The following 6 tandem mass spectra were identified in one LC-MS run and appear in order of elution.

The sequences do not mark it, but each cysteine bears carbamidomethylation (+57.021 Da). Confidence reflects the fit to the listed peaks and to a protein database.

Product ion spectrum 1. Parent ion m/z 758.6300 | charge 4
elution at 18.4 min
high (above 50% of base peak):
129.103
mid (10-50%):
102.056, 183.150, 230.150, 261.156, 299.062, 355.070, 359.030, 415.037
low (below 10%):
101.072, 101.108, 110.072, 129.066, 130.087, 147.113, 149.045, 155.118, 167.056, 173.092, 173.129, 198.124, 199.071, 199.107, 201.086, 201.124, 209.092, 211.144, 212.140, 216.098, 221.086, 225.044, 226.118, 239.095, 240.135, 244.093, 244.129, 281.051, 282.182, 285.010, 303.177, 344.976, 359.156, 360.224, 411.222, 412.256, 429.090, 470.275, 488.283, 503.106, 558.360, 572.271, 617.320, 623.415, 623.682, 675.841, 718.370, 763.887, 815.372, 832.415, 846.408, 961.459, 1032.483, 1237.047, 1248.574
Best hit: KSLTKPLAENEEGEKQSEAENTEQVNK isolated at M+1 90%
Calculated monoisotopic mass: 3029.4789 Da | Backbone bonds with an ion: 12 of 26 | Source protein: Protein FAM114A2 (FAM114A2, Q9NRY5)
Annotated peaks:
imm(Q)	101.072
a1	101.108
imm(E)	102.056
y1-H2O	129.103
y1-NH3	130.087
y1	147.113
b2-H2O	198.124
b2-NH3	199.107
y2-NH3	244.129
y2	261.156
int PLA	282.182
int TEQ	359.156
y3	360.224
int PLAE	411.222
b4-H2O	412.256
y4-H2O	470.275
y4	488.283
b5	558.360
y10-H2O^2	572.271
y5	617.320
y6	718.370
b14^2	763.887
y7	832.415
y8	961.459
y9	1032.483
y11	1248.574

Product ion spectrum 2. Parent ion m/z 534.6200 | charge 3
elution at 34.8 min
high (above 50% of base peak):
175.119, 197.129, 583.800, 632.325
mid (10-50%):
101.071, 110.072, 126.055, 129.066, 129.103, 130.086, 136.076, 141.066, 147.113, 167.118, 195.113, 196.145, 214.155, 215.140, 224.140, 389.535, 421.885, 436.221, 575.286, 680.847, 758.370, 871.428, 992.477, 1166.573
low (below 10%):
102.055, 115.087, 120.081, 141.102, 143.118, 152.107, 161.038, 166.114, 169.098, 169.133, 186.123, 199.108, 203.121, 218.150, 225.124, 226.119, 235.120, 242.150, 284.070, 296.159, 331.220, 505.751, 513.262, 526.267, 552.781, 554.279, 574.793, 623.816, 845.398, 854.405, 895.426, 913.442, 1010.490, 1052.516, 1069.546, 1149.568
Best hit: QLPPPPTPANEERR 99%
Calculated monoisotopic mass: 1600.8322 Da | Backbone bonds with an ion: 7 of 13 | Source protein: Actin nucleation-promoting factor WAS (WAS, P42768)
Annotated peaks:
a1	101.071
imm(E)	102.055
int PA-CO	141.102
y2^2	166.114
int PP-CO	167.118
int PA	169.098
y1	175.119
int PP	195.113
int PT	199.108
a2	214.155
b2-H2O	224.140
b2-NH3	225.124
b2	242.150
int PPT	296.159
y2	331.220
y11^3	421.885
y7^2	436.221
y9-H2O^2	526.267
y10-H2O^2	574.793
y10-NH3^2	575.286
y10^2	583.800
y11-NH3^2	623.816
y11^2	632.325
y12^2	680.847
y7-NH3	854.405
y7	871.428
y9-NH3	1052.516
y9	1069.546
y10-NH3	1149.568
y10	1166.573

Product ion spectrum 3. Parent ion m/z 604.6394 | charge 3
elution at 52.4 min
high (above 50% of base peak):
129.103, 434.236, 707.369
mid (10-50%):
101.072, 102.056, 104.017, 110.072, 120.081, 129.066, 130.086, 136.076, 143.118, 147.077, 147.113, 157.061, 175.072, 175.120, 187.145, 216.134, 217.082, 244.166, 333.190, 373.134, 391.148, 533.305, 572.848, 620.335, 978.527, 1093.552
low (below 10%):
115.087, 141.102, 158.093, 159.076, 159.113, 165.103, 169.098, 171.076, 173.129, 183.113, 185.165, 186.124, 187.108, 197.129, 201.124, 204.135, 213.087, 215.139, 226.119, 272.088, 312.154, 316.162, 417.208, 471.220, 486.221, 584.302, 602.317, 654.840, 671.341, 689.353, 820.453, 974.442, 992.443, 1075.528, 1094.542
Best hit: SSDTISKN[Deamidated]GTLSSVTSAR 99%
Calculated monoisotopic mass: 1810.8909 Da | Backbone bonds with an ion: 12 of 17 | Source protein: Endothelial cell-selective adhesion molecule (ESAM, Q96AP7)
Annotated peaks:
a2	147.077
b2-H2O	157.061
y1-NH3	158.093
int GT	159.076
int SV-CO	159.113
int SV-H2O	169.098
int IS-CO	173.129
b2	175.072
y1	175.120
int IS-H2O	183.113
int SV	187.108
int TI-CO	187.145
int TI-H2O	197.129
int IS	201.124
int TI	215.139
int SK	216.134
int DT	217.082
b3-H2O	272.088
y3-NH3	316.162
y3	333.190
b4-H2O	373.134
b4	391.148
y4-NH3	417.208
y4	434.236
b5-H2O	486.221
y5	533.305
y6	620.335
y13^2	654.840
y7-H2O	689.353
y7	707.369
y8	820.453
b10-H2O	974.442
y10	978.527
b10	992.443
y11-H2O	1075.528
y11	1093.552

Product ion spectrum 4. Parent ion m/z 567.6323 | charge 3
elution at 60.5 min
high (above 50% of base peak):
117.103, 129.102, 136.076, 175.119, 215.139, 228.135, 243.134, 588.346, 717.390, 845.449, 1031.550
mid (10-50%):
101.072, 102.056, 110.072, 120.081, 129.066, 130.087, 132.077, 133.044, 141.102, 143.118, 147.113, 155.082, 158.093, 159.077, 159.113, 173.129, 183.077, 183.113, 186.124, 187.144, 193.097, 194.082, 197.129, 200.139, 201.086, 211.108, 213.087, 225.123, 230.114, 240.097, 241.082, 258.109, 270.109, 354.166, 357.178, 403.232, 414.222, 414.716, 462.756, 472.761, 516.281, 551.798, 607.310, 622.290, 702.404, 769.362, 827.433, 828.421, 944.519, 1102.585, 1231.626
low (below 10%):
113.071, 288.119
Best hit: VQELEASVQEGKLDR 99%
Calculated monoisotopic mass: 1699.8741 Da | Backbone bonds with an ion: 11 of 14 | Source protein: Caspase recruitment domain-containing protein 9 (CARD9, Q9H257)
Annotated peaks:
imm(Q)	101.072
imm(E)	102.056
y1-NH3	158.093
int AS	159.077
y1	175.119
int EA-H2O	183.077
int GK	186.124
a2	200.139
int EA	201.086
b2-NH3	211.108
int EL-CO	215.139
int EL-H2O	225.123
b2	228.135
int QE-CO	230.114
int QE-H2O	240.097
int EL	243.134
int QE	258.109
int EAS-H2O	270.109
int EAS	288.119
b3	357.178
y3	403.232
y7-H2O^2	414.222
y7-NH3^2	414.716
y8^2	472.761
y9^2	516.281
y10^2	551.798
y5	588.346
y11-H2O^2	607.310
y6	717.390
y7-H2O	827.433
y7-NH3	828.421
y7	845.449
y8	944.519
y9	1031.550
y10	1102.585
y11	1231.626

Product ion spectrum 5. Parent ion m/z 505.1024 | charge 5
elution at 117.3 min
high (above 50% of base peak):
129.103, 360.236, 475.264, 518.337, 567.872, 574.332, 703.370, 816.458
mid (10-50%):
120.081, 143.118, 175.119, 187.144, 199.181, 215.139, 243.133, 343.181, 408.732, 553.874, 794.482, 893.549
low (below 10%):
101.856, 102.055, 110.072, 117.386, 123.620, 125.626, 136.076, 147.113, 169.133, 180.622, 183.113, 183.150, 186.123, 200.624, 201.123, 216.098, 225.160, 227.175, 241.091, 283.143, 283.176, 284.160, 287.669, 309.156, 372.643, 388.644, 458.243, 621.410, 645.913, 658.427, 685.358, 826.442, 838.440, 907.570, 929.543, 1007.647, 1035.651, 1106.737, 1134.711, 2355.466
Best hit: KIKDRLPLAVVGSNTIIEVN[Deamidated]GKR 90%
Calculated monoisotopic mass: 2520.4752 Da | Backbone bonds with an ion: 10 of 22 | Source protein: Septin-7 (SEPTIN7, Q16181)
Annotated peaks:
imm(E)	102.055
y1	175.119
y3^2	180.622
int GK	186.123
int TI-CO	187.144
int II-CO	199.181
int TI	215.139
int NT	216.098
b2-NH3	225.160
int II	227.175
int IE	243.133
y5^2	287.669
y3	360.236
y7^2	408.732
y4	475.264
b9^2	518.337
b10^2	567.872
y5	574.332
b12^2	645.913
y6-H2O	685.358
y6	703.370
y7	816.458
y8	929.543

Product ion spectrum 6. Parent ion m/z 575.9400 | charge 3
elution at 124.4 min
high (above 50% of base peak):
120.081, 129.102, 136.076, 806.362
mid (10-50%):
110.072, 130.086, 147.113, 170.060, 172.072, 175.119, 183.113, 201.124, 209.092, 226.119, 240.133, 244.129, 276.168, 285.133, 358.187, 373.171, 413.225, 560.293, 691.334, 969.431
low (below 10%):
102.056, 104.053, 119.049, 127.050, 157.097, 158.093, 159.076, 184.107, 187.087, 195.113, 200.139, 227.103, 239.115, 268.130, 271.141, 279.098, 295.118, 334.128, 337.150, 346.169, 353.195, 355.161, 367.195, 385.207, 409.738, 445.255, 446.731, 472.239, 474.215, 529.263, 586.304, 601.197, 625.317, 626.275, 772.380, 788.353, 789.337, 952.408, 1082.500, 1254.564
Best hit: DKEVGNLYDMFHTR isolated at M+1 85%
Calculated monoisotopic mass: 1723.7988 Da | Backbone bonds with an ion: 12 of 13 | Source protein: Deoxynucleoside triphosphate triphosphohydrolase SAMHD1 (SAMHD1, Q9Y3Z3)
Annotated peaks:
imm(E)	102.056
imm(M)	104.053
imm(H)	110.072
imm(F)	120.081
int VG-CO	129.102
imm(Y)	136.076
int VG	157.097
y1-NH3	158.093
int GN	172.072
y1	175.119
b3^2	187.087
b2-H2O	226.119
b2-NH3	227.103
int HT	239.115
b2	244.129
int VGN	271.141
y2	276.168
int YD	279.098
int FH	285.133
y5^2	346.169
b3-H2O	355.161
b3	373.171
y3	413.225
b4	472.239
b5	529.263
y4	560.293
b6-NH3	626.275
y5	691.334
y6-H2O	788.353
y6-NH3	789.337
y6	806.362
y7-NH3	952.408
y7	969.431
y8	1082.500

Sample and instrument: The biological source of the sample is Homo sapiens. Recorded for this sample: material: peripheral blood mononuclear cells; treatment: untreated control; extract: cytoplasmic proteins; method: LC-MS/MS, Q Exactive. Enzyme: trypsin. MS2 fragmentation method: HCD.